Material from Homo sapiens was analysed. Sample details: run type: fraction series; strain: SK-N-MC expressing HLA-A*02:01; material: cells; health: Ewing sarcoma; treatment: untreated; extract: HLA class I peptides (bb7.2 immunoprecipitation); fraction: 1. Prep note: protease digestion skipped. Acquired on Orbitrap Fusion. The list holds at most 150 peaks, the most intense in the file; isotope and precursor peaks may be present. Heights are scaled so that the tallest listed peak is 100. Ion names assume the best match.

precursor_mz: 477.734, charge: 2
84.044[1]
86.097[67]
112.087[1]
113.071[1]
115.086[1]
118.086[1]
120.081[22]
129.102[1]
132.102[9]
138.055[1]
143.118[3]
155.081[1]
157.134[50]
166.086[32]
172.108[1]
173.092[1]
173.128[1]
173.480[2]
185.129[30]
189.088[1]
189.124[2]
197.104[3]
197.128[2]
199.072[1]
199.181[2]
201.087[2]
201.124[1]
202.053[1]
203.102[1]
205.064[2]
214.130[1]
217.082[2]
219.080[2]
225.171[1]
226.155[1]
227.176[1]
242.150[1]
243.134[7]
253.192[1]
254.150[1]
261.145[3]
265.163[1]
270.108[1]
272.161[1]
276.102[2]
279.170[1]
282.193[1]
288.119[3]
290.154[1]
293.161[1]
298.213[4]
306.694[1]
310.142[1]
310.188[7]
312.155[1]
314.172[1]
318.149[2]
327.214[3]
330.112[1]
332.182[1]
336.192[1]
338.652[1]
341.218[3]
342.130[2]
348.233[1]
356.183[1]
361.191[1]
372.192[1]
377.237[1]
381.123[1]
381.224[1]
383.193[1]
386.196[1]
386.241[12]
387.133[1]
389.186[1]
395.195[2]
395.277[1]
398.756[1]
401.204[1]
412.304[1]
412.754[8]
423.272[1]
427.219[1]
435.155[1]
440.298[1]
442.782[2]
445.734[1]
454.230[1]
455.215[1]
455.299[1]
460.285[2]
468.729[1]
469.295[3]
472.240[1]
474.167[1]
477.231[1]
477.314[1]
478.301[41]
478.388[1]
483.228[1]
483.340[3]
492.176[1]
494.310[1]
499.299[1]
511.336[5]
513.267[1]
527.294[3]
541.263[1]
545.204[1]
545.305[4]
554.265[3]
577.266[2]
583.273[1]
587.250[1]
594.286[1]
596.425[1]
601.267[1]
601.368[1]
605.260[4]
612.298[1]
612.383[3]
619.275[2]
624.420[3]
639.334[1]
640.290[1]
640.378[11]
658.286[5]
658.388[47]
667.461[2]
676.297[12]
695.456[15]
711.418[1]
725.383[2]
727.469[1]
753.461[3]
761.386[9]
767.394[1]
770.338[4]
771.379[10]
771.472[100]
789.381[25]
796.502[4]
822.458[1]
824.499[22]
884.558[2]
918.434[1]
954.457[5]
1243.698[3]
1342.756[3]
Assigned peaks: 166.086 (y1 +F); 279.170 (y2 +L); 336.192 (y3 +G); 483.228 (y4 +M[Oxidation]); 554.265 (y5 +A); 770.338 (y7 +SE); 185.129 (b2 +AL); 272.161 (b3 +S); 401.204 (b4 +E); 472.240 (b5 +A); 619.275 (b6 +M[Oxidation]); 676.297 (b7 +G); 789.381 (b8 +L); 254.150 (b3-H2O); 383.193 (b4-H2O); 454.230 (b5-H2O); 601.267 (b6-H2O); 612.298 (b7-CH4SO); 658.286 (b7-H2O); 725.383 (b8-CH4SO); 157.134 (a2); 761.386 (a8); 445.734 (parent-CH4SO++); 468.729 (parent-H2O++); 954.457 (parent); 173.092 (internal-EA-CO); 173.128 (internal-LS-CO); 189.088 (internal-SE-CO); 199.072 (internal-SE-H2O); 201.087 (internal-EA); 201.124 (internal-LS); 205.064 (internal-M[Oxidation]G); 217.082 (internal-SE); 219.080 (internal-AM[Oxidation]); 270.108 (internal-SEA-H2O); 276.102 (internal-AM[Oxidation]G); 288.119 (internal-SEA); 318.149 (internal-M[Oxidation]GL); 389.186 (internal-AM[Oxidation]GL); 435.155 (internal-SEAM[Oxidation]); 84.044 (Imm-E-H2O); 86.097 (Imm-L/I); 120.081 (Imm-F)
Peptide: ALSEAM[Oxidation]GLF
Reliability: 99%
Other contenders: nothing close
Molecular formula: C42H67N9O14S
Monoisotopic mass: 953.4528 Da
Bond coverage: 7 of 8
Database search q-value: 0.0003
Measured neutral mass: 953.453 Da